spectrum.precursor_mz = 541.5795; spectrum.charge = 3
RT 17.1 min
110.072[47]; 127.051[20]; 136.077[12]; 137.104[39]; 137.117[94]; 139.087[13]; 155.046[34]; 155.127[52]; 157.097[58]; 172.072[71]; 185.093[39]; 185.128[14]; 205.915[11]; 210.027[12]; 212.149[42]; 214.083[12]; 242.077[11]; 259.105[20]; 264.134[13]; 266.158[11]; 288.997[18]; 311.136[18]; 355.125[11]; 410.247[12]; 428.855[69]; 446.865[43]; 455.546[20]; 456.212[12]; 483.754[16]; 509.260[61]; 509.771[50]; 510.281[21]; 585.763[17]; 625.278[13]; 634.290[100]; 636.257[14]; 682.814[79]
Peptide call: GNSPPSSGEAC[Carbamidomethyl]R[Label:13C(6)15N(4)]EEK[Label:13C(6)15N(2)]
Chance of being right: 90%
Mods: carbamidomethylation on C11, a heavy SILAC label on R12 and a heavy SILAC label on K15
Bond coverage: 5 of 14
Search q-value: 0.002
Measured neutral mass: 1621.717 Da
Fragment annotation: 137.117 -> y1-H2O | 155.046 -> b2-NH3 | 155.127 -> y1 | 172.072 -> b2 | 242.077 -> b3-NH3 | 259.105 -> b3 | 266.158 -> y2-H2O | 455.546 -> y12(3+) | 585.763 -> y10(2+) | 634.290 -> y11(2+) | 682.814 -> y12(2+)

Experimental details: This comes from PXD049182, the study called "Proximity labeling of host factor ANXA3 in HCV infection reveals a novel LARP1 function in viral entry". SILAC-labeled Huh7.5 cells, biotin labeling, streptavidin pull-down of mixed light/heavy lysates, SDS-PAGE and in-gel trypsin digestion; nanoAcquity C18 60 min gradient, Q Exactive DDA top15 HCD. Conditions of this sample: organism: Homo sapiens; hepatitis C virus; strain: Huh7.5; material: cell lysate streptavidin pull-down; extract: biotinylated proteins, streptavidin enrichment, in-gel trypsin digest. For digestion, trypsin was used. Note that the data were acquired on Q Exactive with HCD fragmentation.